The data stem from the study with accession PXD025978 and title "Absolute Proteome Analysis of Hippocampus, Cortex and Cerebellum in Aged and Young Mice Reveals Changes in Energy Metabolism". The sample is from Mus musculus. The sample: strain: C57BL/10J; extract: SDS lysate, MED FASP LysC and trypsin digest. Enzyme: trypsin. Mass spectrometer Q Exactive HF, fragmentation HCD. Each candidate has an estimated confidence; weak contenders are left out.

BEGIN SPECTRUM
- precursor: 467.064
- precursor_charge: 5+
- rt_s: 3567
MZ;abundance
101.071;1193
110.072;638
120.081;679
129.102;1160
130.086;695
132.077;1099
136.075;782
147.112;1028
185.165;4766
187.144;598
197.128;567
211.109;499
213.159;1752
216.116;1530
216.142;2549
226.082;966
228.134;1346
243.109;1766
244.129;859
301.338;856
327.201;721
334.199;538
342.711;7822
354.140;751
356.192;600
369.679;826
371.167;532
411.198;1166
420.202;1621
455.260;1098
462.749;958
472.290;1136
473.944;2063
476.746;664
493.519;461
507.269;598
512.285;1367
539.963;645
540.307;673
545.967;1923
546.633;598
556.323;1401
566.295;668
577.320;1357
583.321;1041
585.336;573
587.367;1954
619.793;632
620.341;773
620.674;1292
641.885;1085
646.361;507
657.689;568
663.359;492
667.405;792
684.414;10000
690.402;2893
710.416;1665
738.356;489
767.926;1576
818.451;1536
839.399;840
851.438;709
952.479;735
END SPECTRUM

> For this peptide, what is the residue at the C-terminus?
Lysine, K.

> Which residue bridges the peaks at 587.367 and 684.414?
gap=97.047; residue=proline (P); residue mass=97.053

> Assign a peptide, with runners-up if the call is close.
1. VLNQQLTN[Deamidated]HIRDTLPGLRNK - almost certain, 98%

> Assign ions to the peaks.
| m/z | ion |
|---|---|
| 684.41 | y(6) |
| 342.71 | y(6) 2+ |
| 185.17 | a(2) |
| 473.94 | y(12) 3+ |
| 587.37 | y(5) |
| 545.97 | y(14) 3+ |
| 243.11 | internal NQ |
| 213.16 | b(2) |
| 710.42 | y(12) 2+ |
| 767.93 | y(13) 2+ |
| 818.45 | y(14) 2+ |
| 512.29 | y(13) 3+ |
| 228.13 | internal LN |
| 101.07 | imm. Q |
| 129.10 | y(1)-H2O |
| 455.26 | b(4) |
| 641.89 | y(11) 2+ |
| 583.32 | b(5) |
| 147.11 | y(1) |
| 244.13 | y(2)-NH3 |
| 354.14 | internal TN[Deamidated]H |
| 327.20 | b(3) |
| 130.09 | y(1)-NH3 |
| 566.30 | b(5)-NH3 |
| 110.07 | imm. H |
| 356.19 | internal LNQ |
| 585.34 | y(10) 2+ |
| 334.20 | y(6)-NH3 2+ |
| 371.17 | internal NQQ |

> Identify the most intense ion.
The peak at m/z 684.414 is the ion y(6), which here means the last 6 residues (PGLRNK), charge 1+.